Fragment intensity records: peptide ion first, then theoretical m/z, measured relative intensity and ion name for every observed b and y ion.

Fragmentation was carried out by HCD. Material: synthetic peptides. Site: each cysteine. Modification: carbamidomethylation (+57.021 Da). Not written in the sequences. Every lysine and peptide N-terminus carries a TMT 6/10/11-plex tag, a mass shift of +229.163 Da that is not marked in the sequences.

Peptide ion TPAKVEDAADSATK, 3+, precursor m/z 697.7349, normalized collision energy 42
(331.218 100) [b1] (376.276 55) [y1] (428.271 2) [b2]
(428.786 23) [b4++] (477.323 40) [y2] (478.321 15) [b5++]
(499.308 12) [b3] (542.842 11) [b6++] (548.361 20) [y3]
(600.355 58) [b7++] (635.393 62) [y4] (635.874 10) [b8++]
(671.393 5) [b9++] (728.906 18) [b10++] (750.419 18) [y5]
(772.422 8) [b11++] (796.948 4) [y11++] (807.941 3) [b12++]
(821.457 14) [y6] (832.467 2) [y12++] (856.566 3) [b4]
(880.993 17) [y13++] (892.494 25) [y7] (955.634 1) [b5]
(1007.521 8) [y8] (1136.563 8) [y9] (1199.704 5) [b7]
(1235.632 6) [y10] (1456.805 1) [b10]

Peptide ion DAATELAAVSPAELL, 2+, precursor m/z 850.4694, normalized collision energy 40
(132.102 7) [y1] (245.186 5) [y2] (345.197 13) [b1]
(416.234 25) [b2] (487.271 23) [b3] (542.318 6) [y5]
(588.319 20) [b4] (717.362 100) [b5] (830.446 52) [b6]
(901.483 57) [b7] (972.520 44) [b8] (1071.588 7) [b9]
(1158.620 2) [b10]

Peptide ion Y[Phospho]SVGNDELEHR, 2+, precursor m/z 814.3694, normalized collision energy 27
(175.119 75) [y1] (312.178 100) [y2] (441.220 11) [y3]
(473.200 19) [b1] (554.305 25) [y4] (560.232 8) [b2]
(659.300 18) [b3] (683.347 77) [y5] (716.322 7) [b4]
(830.365 15) [b5] (912.417 7) [y7] (945.392 71) [b6]
(969.438 20) [y8] (1068.507 7) [y9] (1074.434 21) [b7]
(1155.539 13) [y10] (1187.518 7) [b8] (1316.561 56) [b9]
(1453.620 26) [b10]

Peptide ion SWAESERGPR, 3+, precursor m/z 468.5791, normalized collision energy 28
(175.119 9) [y1] (243.151 39) [y4++] (272.172 4) [y2]
(307.672 3) [y5++] (317.202 3) [b1] (329.193 13) [y3]
(351.188 100) [y6++] (415.709 1) [y7++] (451.228 5) [y8++]
(485.294 1) [y4] (503.282 8) [b2] (538.272 7) [b7++]
(544.268 3) [y9++] (566.783 3) [b8++] (574.319 13) [b3]
(615.309 6) [b9++] (703.361 19) [b4] (919.436 4) [b6]

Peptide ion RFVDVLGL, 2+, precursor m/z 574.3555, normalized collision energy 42
(132.102 6) [y1] (189.123 7) [y2] (374.221 100) [b4++]
(386.271 2) [b1] (423.755 8) [b5++] (480.297 3) [b6++]
(508.808 2) [b7++] (615.371 2) [y6] (747.435 19) [b4]
(846.503 4) [b5]

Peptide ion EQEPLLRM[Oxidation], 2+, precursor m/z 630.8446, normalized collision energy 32
(166.053 11) [y1] (359.213 24) [b1] (435.238 3) [y3]
(487.271 18) [b2] (548.323 45) [y4] (616.314 100) [b3]
(645.375 18) [y5] (713.367 8) [b4] (774.418 3) [y6]
(826.451 57) [b5] (902.476 7) [y7] (939.535 33) [b6]

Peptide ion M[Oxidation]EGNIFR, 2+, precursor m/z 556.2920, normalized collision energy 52
(175.119 100) [y1] (322.187 14) [y2] (368.193 5) [y6++]
(377.206 7) [b1] (435.271 6) [y3] (506.248 3) [b2]
(549.314 4) [y4] (563.270 2) [b3] (606.336 32) [y5]
(677.313 4) [b4] (735.378 13) [y6]

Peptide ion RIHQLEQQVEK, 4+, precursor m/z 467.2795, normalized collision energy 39
(255.496 2) [b4+++] (318.711 11) [b3++] (336.205 6) [b6+++]
(376.276 49) [y1] (378.891 4) [b7+++] (382.740 44) [b4++]
(386.271 3) [b1] (439.282 35) [b5++] (503.803 98) [b6++]
(505.318 100) [y2] (567.833 68) [b7++] (604.387 21) [y3]
(631.862 27) [b8++] (636.414 3) [b3] (732.445 1) [y4]
(764.473 2) [b4] (1006.600 3) [b6] (1134.658 1) [b7]

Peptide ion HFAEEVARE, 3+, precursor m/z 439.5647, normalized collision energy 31
(148.060 2) [y1] (184.118 8) [b1++] (237.637 2) [y4++]
(257.652 50) [b2++] (293.171 33) [b3++] (304.162 6) [y2]
(357.692 27) [b4++] (367.229 100) [b1] (375.199 29) [y3]
(422.214 14) [b5++] (474.267 31) [y4] (514.298 20) [b2]
(585.335 12) [b3] (603.310 30) [y5] (732.352 27) [y6]
(803.389 9) [y7] (843.420 3) [b5]